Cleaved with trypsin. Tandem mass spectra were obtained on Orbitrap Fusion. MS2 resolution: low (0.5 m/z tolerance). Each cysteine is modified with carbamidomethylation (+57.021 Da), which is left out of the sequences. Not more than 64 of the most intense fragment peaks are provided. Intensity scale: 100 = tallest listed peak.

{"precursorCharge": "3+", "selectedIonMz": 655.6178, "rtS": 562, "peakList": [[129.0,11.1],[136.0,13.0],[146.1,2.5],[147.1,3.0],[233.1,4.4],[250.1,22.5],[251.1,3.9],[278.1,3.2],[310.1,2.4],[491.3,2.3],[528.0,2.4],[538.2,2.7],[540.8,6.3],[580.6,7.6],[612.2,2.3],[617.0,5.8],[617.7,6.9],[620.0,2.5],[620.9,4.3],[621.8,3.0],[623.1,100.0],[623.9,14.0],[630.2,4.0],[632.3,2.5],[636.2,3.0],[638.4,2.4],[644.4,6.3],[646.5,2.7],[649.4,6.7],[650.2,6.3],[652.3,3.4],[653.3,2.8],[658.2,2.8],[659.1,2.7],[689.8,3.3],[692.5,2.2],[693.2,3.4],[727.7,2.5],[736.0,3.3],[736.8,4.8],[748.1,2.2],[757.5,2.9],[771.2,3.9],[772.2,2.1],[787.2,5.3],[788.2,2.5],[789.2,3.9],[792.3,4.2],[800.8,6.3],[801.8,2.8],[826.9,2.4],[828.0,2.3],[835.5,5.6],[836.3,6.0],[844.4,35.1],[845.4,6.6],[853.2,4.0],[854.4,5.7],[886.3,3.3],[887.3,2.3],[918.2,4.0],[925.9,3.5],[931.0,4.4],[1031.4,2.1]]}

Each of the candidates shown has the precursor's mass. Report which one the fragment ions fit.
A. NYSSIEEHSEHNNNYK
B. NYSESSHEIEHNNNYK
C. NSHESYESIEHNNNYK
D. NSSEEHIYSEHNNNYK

The answer is B. Matched fragment ions of the b and y series: 14 for A, 17 for B, 12 for C and 9 for D.

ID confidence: 0.99
Ions assigned:
m/z 129.0: y1-H2O
m/z 136.0: immonium Y
m/z 147.1: y1
m/z 250.1: a2
m/z 278.1: b2
m/z 310.1: y2
m/z 538.2: y4
m/z 652.3: y5
m/z 789.2: y6
m/z 800.8: y13++
m/z 844.4: y14++
m/z 925.9: y15++
m/z 1031.4: y8